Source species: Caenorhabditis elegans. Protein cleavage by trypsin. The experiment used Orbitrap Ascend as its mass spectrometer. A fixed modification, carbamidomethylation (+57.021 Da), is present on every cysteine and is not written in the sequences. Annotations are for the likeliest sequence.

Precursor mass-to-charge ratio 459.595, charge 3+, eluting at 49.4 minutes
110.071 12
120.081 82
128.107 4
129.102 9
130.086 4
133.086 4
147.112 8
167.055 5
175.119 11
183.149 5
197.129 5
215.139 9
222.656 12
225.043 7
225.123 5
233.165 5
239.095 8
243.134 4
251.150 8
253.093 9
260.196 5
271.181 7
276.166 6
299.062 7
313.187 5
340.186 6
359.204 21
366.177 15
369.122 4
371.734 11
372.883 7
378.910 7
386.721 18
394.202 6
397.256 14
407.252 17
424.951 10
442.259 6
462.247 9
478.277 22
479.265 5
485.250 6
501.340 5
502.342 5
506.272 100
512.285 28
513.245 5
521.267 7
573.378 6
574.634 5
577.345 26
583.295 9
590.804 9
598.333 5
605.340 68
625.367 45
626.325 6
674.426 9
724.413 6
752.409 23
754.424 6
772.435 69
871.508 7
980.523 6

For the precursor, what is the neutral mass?
M = (m/z − 1.00728) × 3 = 1375.763 Da.

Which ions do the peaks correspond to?
147.11 (y1 +K) | 260.20 (y2 +L) | 397.26 (y3 +H) | 512.29 (y4 +D) | 625.37 (y5 +L) | 313.19 (y5^2) | 772.44 (y6 +F) | 386.72 (y6^2) | 871.51 (y7 +V) | 359.20 (b3 +RTT) | 506.27 (b4 +F) | 605.34 (b5 +V) | 752.41 (b6 +F) | 980.52 (b8 +LD) | 129.10 (y1-H2O) | 130.09 (y1-NH3) | 754.42 (y6-H2O) | 478.28 (a4) | 577.35 (a5) | 724.41 (a6) | 251.15 (int HL) | 253.09 (int DH) | 366.18 (int LDH) | 479.27 (int LDHL) | 513.25 (int FLDH) | 110.07 (immonium H) | 120.08 (immonium F)

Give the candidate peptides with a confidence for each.
RTTFVFLDHLK (confidence 0.99)

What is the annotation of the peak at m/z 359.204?
mz=359.204; ion=b3; description=the first 3 residues (RTT), charge 1+

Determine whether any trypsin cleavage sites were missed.
The missed-cleavage count is 1, with no cut after R1.